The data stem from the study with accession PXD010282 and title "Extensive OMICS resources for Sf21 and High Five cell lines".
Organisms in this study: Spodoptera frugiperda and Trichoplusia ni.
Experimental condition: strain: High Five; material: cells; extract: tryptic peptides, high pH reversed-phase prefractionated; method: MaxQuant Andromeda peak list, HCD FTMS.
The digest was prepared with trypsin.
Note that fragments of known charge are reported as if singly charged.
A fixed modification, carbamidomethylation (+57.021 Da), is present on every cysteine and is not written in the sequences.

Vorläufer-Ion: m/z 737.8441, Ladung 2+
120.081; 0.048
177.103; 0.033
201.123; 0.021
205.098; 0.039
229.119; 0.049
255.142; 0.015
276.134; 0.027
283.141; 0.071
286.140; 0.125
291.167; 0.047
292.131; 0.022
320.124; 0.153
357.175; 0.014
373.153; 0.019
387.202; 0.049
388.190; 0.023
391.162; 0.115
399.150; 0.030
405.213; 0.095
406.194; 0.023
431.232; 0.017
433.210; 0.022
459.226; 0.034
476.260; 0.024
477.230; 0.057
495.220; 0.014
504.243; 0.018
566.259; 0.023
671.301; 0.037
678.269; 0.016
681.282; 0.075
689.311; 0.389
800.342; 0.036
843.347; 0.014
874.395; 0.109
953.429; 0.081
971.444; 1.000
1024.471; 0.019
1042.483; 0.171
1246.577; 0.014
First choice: LDGFAPGQPDADGSK, 99%
Modifications: none | Bond coverage: 9 of 14 | Residues the ladder does not order: L1-D2, G7-Q8, P9-D10, G13-K15
Ions assigned: {"y(10)": 971.444, "y(7)": 689.311, "y(11)": 1042.483, "int. DGF": 320.124, "b(3)": 286.140, "int. DGFA": 391.162, "y(9)": 874.395, "a(4)": 405.213, "y(10)-H2O": 953.429, "int. PGQ": 283.141, "y(5)": 477.230, "b(2)": 229.119, "F immonium": 120.081, "y(3)": 291.167, "int. GF": 205.098, "y(7)-H2O": 671.301, "y(8)-NH3": 800.342, "y(5)-H2O": 459.226, "int. GF-CO": 177.103, "int. PDAD": 399.150, "int. GFA": 276.134, "y(4)": 406.194, "int. PGQPDA": 566.259, "b(4)": 433.210, "a(2)": 201.123, "y(11)-H2O": 1024.471, "b(5)": 504.243, "int. PGQPD": 495.220, "y(13)": 1246.577}